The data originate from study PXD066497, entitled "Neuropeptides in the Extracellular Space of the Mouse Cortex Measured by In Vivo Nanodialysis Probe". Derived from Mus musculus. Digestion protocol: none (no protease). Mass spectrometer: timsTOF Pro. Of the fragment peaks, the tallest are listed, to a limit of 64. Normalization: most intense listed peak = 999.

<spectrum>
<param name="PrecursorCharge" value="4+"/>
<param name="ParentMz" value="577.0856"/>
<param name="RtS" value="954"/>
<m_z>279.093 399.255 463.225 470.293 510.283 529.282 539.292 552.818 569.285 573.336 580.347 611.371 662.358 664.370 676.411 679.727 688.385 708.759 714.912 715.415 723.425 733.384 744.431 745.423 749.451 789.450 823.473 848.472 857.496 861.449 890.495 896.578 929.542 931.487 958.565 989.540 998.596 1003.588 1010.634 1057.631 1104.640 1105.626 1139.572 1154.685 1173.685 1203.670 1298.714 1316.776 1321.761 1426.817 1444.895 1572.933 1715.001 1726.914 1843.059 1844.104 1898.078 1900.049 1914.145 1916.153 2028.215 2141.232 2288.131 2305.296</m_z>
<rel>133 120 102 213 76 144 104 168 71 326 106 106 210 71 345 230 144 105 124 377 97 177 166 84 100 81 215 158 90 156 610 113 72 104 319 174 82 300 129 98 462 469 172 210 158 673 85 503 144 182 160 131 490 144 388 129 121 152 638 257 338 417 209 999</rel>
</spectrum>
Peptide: YDIAKAAKQLVTITTREKKQ
Match confidence: 99%
Molecular formula: C102H177N29O31; Theoretical neutral mass: 2304.3165 Da; Cleavages seen: 11 of 19; Protein: ARF GTPase-activating protein GIT1 (Git1, Q68FF6); Protein positions: 751-770
Assigned peaks: 789.450 y6 | 890.495 y7 | 1003.588 y8 | 1104.640 y9 | 552.818 y9 2+ | 1316.776 y11 | 1572.933 y13 | 1715.001 y15 | 1914.145 y17 | 676.411 y18 3+ | 279.093 b2 | 463.225 b4 | 662.358 b6 | 733.384 b7 | 989.540 b9 | 1426.817 y12-H2O | 2141.232 b19-H2O | 2305.296 precursor